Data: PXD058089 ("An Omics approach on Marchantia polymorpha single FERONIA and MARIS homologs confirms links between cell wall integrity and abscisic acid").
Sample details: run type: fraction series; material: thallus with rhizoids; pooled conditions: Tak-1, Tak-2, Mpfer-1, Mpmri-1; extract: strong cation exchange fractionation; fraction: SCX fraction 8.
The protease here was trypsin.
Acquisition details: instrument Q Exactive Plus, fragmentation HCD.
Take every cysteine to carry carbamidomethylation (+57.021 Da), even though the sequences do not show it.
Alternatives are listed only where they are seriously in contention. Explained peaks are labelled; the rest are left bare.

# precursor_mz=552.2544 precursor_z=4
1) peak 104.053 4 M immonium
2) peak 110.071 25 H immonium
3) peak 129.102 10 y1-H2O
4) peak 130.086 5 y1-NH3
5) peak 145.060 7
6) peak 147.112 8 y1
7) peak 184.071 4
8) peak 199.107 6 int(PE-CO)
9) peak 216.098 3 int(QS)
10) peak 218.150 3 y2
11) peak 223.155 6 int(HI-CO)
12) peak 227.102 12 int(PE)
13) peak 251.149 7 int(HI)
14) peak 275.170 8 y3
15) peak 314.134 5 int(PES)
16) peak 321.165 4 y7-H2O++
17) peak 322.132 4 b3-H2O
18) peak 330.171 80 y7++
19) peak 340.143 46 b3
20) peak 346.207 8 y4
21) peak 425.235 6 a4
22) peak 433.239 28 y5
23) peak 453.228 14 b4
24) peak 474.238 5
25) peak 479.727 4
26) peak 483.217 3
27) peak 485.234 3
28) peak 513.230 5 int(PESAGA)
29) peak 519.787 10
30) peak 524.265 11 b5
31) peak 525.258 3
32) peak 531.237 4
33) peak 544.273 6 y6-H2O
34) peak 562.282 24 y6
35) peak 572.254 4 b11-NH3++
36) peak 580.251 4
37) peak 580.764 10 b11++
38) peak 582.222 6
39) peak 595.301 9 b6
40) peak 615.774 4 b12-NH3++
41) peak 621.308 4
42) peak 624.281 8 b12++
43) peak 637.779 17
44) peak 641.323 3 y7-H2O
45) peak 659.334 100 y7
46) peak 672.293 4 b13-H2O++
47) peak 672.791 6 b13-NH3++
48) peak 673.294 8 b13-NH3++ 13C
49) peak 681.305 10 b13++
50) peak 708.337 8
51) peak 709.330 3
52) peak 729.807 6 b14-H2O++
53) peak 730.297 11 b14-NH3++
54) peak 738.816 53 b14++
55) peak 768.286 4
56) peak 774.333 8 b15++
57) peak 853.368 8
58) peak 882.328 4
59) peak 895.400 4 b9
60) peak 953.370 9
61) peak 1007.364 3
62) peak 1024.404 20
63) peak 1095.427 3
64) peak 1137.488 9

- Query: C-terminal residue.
  Lysine, written K.

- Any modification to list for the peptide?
  No reportable modification.

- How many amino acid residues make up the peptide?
  22 amino acid residues.

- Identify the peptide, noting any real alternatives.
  {"MAHIAANGEHQSNDAPESAGAK": "99%"}

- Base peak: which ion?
  m/z: 659.334 | Ion: y7 | Description: the last 7 residues (PESAGAK), charge 1+

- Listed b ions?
  b3, b4, b5, b6, b9, b11, b12, b13, b14 and b15.

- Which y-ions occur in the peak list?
  y1, y2, y3, y4, y5, y6 and y7.